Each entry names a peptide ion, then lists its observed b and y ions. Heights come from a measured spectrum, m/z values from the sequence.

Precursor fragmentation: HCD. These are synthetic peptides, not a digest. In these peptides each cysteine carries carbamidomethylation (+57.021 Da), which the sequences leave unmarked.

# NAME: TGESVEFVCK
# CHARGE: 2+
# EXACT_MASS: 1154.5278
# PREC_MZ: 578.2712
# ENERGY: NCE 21
MZ	rel_int	assignment
147.113	150	y1
159.076	420	b2
288.119	639	b3
307.143	380	y2
375.151	240	b4
391.199	20	y6(2+)
406.212	180	y3
434.715	10	y7(2+)
474.219	190	b5
499.237	240	y8(2+)
527.747	90	y9(2+)
553.280	410	y4
603.262	120	b6
682.323	999	y5
750.330	70	b7
781.391	400	y6
849.399	100	b8
868.423	969	y7
997.466	270	y8
1009.430	70	b9
1054.487	130	y9

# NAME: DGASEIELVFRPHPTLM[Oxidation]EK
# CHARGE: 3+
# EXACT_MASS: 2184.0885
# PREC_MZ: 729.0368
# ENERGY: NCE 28
MZ	rel_int	assignment
147.113	70	y1
173.056	589	b2
244.093	490	b3
276.155	30	y2
331.125	180	b4
367.691	60	y6(2+)
423.191	60	y3
460.167	230	b5
484.747	30	y8(2+)
536.275	30	y4
562.798	110	y9(2+)
573.251	90	b6
609.312	30	b11(2+)
636.332	240	y10(2+)
685.866	310	y11(2+)
702.294	50	b7
726.367	40	b13(2+)
734.375	210	y6
742.408	390	y12(2+)
806.929	999	y13(2+)
815.378	50	b8
863.471	779	y14(2+)
927.993	400	y15(2+)
955.477	30	b17(2+)
968.487	70	y8
971.509	679	y16(2+)
1007.027	80	y17(2+)

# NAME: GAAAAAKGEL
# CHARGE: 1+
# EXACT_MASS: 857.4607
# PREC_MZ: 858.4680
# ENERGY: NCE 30
MZ	rel_int	assignment
200.103	160	b3
271.140	390	b4
342.177	999	b5
413.214	629	b6
446.261	739	y4
517.298	320	y5
541.309	100	b7
588.335	170	y6
598.331	350	b8
659.372	110	y7
727.373	480	b9
730.409	60	y8

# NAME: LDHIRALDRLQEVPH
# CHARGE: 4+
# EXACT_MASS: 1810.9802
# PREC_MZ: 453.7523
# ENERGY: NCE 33
MZ	rel_int	assignment
156.077	579	y1
229.118	70	b2
253.130	500	y2
318.185	30	b5(2+)
352.198	20	y3
366.177	80	b3
439.746	60	y7(2+)
444.590	100	b11(3+)
445.249	120	y11(3+)
481.241	20	y4
482.944	270	y12(3+)
487.604	170	b12(3+)
497.259	20	y8(2+)
520.627	20	b13(3+)
528.630	639	y13(3+)
566.973	999	y14(3+)
589.320	30	y10(2+)
666.381	360	b11(2+)
667.370	70	y11(2+)
706.399	30	b6
722.383	40	y6
730.902	210	b12(2+)
780.436	30	b13(2+)

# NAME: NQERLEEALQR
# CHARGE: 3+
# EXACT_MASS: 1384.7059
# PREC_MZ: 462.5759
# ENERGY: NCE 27
MZ	rel_int	assignment
175.119	80	y1
208.634	60	y3(2+)
243.109	80	b2
244.153	40	y4(2+)
264.630	20	b4(2+)
303.178	270	y2
385.693	20	b6(2+)
416.262	350	y3
450.215	30	b7(2+)
487.299	350	y4
507.788	200	y8(2+)
572.309	999	y9(2+)
616.341	290	y5
636.339	250	y10(2+)
641.337	170	b5
745.384	50	y6
770.379	20	b6
858.468	20	y7
899.422	20	b7
970.459	10	b8